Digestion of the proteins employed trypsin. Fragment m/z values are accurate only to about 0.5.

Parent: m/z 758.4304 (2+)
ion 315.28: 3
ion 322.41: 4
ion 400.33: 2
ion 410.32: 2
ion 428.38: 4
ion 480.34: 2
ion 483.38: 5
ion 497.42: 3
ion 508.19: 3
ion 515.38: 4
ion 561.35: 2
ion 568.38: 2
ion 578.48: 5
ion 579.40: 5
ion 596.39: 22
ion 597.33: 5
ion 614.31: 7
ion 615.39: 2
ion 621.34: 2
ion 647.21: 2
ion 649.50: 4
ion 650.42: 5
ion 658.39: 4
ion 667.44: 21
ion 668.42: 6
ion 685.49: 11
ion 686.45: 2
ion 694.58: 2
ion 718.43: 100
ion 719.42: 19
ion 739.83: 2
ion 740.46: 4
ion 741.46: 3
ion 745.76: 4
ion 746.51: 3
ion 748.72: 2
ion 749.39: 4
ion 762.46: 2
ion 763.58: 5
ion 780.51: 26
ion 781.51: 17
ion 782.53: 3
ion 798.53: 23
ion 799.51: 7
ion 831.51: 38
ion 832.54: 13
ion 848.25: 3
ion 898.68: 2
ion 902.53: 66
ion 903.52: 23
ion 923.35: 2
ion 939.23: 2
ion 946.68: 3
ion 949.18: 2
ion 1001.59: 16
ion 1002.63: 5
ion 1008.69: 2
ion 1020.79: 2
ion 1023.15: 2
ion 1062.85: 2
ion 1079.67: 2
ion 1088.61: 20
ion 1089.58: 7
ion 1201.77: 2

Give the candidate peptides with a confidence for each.
SLNLSVALPIADFR
Posterior probability: 99%

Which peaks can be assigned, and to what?
y4: 508.19
y5: 621.34
y6: 718.43
y7: 831.51
y8: 902.53
y9: 1001.59
y10: 1088.61
y12++: 658.39
b3: 315.28
b4: 428.38
b5: 515.38
b6: 614.31
b7: 685.49
b8: 798.53
b10: 1008.69
b11: 1079.67
b5-H2O: 497.42
b6-H2O: 596.39
b7-H2O: 667.44
b8-H2O: 780.51
b6 iso1: 615.39
b7 iso1: 686.45
y6 iso1: 719.42
b8 iso1: 799.51
y7 iso1: 832.54
y8 iso1: 903.52
y9 iso1: 1002.63
y10 iso1: 1089.58

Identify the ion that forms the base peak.
The peak at m/z 718.43 belongs to y6, i.e. the last 6 residues (PIADFR), charge 1+.